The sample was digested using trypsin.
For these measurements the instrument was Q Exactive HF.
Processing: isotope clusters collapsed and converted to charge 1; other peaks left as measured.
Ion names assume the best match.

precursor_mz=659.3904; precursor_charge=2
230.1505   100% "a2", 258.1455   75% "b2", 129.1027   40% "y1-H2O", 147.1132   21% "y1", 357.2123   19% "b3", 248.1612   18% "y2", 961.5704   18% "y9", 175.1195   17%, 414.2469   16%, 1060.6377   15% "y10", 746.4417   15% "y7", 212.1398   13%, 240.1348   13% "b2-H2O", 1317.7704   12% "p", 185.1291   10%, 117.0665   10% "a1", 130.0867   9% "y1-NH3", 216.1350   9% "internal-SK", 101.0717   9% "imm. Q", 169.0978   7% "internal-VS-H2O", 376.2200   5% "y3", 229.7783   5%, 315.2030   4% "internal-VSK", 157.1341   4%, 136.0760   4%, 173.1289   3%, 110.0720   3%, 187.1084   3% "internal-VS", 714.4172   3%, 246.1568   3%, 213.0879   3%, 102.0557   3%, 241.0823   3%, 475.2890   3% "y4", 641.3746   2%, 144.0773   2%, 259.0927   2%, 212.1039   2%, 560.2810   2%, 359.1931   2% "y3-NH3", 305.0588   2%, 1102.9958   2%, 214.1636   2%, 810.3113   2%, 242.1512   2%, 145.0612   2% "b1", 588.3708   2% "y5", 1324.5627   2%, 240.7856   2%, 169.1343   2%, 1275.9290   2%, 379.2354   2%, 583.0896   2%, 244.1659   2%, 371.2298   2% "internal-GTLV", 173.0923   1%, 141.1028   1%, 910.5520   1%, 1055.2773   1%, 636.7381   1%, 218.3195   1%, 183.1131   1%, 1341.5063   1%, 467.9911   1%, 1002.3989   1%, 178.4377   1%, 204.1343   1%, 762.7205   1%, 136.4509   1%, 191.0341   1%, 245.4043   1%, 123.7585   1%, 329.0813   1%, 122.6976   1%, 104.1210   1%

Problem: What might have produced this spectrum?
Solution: {"[+57.0215]-SLVSKGTLVQTK": "90%"}

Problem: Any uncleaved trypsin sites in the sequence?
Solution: 1 in total, after K5.

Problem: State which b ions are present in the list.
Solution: b1, b2 and b3.

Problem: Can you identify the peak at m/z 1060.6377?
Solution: m/z: 1060.6377 | Ion: y10 | Description: the last 10 residues (VSKGTLVQTK), charge 1+